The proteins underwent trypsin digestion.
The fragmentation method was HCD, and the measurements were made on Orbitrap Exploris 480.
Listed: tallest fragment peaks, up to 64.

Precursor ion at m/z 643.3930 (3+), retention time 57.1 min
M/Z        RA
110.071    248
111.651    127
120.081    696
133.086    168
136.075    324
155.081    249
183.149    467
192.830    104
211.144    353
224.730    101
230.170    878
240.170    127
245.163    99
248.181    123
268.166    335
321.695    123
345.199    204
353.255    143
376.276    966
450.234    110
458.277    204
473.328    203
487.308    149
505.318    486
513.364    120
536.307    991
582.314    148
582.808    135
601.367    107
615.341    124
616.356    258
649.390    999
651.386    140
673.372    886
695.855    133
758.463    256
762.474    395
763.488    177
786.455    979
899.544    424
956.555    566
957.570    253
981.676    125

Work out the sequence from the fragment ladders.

Given a precursor m/z of 643.3930 and a charge of 3+, the neutral mass equals 1927.157 Da.

In the y series, reading runs from the C-terminus and begins at water plus a proton (19.018):
y1 376.276: +357.258 = K(+229.16)
y2 536.307: +160.031 = C(+57.02)
y3 649.390: +113.083 = L/I
y4 762.474: +113.084 = L/I
Step from the last y ion to MH+: 1165.69 = a gap of unknown composition

Starting from a proton (1.007), the b series reads from the N-terminus:
b1 345.199: +344.192 = D with the terminal +229.16
b2 458.277: +113.078 = L/I
b4 616.356: +158.079 = a mass that would fit A + S, or G + T
b5 673.372: +57.016 = G
b6 786.455: +113.083 = L/I
b7 899.544: +113.089 = L/I
b8 956.555: +57.011 = G

Between the cleavages of b 956.555 and y 762.474, by the precursor mass: 210.14 = a mass that would fit L/I + P

Putting the steps together: [TMT6plex]-DL[158.079 Da]GLLG[210.14 Da]LLC[Carbamidomethyl]K[TMT6plex]. This is not a full sequence. Each L may be isoleucine.

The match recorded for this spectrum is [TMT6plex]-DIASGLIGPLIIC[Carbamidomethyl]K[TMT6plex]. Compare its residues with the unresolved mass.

158.079 = AS (calculated 158.069)
210.14 = PL (calculated 210.137)
The peptide's calculated mass is 1927.158 Da.

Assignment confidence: secure
Annotated peaks: 376.276 y1 | 536.307 y2 | 649.390 y3 | 762.474 y4 | 345.199 b1 | 458.277 b2 | 616.356 b4 | 673.372 b5 | 786.455 b6 | 899.544 b7 | 956.555 b8 | 758.463 a6 | 155.081 int(GP) | 183.149 int(PL-CO) | 211.144 int(PL) | 268.166 int(IGP) | 230.170 whole tag